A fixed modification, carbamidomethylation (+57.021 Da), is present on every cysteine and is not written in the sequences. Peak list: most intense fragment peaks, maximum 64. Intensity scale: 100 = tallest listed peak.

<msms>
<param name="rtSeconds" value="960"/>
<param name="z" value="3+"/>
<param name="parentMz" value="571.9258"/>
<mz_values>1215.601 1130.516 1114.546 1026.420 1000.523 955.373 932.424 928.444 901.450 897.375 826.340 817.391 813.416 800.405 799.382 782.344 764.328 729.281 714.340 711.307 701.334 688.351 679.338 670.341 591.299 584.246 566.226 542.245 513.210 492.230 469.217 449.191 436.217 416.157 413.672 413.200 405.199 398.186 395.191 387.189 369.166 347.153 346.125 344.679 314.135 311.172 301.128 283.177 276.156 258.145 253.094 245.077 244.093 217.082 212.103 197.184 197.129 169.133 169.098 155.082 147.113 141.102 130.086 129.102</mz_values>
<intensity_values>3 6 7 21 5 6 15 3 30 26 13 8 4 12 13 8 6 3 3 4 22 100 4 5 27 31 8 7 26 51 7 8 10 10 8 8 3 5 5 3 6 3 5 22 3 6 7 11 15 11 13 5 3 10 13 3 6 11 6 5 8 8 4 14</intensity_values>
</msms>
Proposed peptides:
- APYHDPTDEPVSEEK (99%)
Theoretical neutral mass: 1712.7530 Da; Error: +1.5 ppm; Matched intensity: 73%; Cleavages seen: 11 of 14; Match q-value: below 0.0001; From protein: Mitogen-activated protein kinase (SMACR_09127, A0A8S8ZEY7); Organism: Sordaria macrospora; Cleavage: one end was not made by the enzyme
Ion assignments: 147.113 = y1, 276.156 = y2, 405.199 = y3, 492.230 = y4, 591.299 = y5, 688.351 = y6, 344.679 = y6^2, 817.391 = y7, 932.424 = y8, 1130.516 = y10, 169.098 = b2, 469.217 = b4, 584.246 = b5, 782.344 = b7, 897.375 = b8, 449.191 = b8^2, 1026.420 = b9, 129.102 = y1-18, 130.086 = y1-17, 258.145 = y2-18, 387.189 = y3-18, 670.341 = y6-18, 799.382 = y7-18, 141.102 = a2, 169.133 = PV-28 internal, 197.129 = PV internal, 217.082 = TD internal, 245.077 = DE internal, 253.094 = HD internal, 301.128 = YH internal, 314.135 = DPT internal, 346.125 = TDE internal, 398.186 = PYH internal, 413.200 = EPVS internal, 416.157 = YHD internal, 513.210 = PYHD internal, 542.245 = PVSEE internal, 711.307 = PYHDPT internal

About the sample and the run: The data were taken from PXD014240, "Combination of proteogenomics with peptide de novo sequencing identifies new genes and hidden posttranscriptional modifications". Sample origin: Sordaria macrospora. The digesting enzyme was trypsin.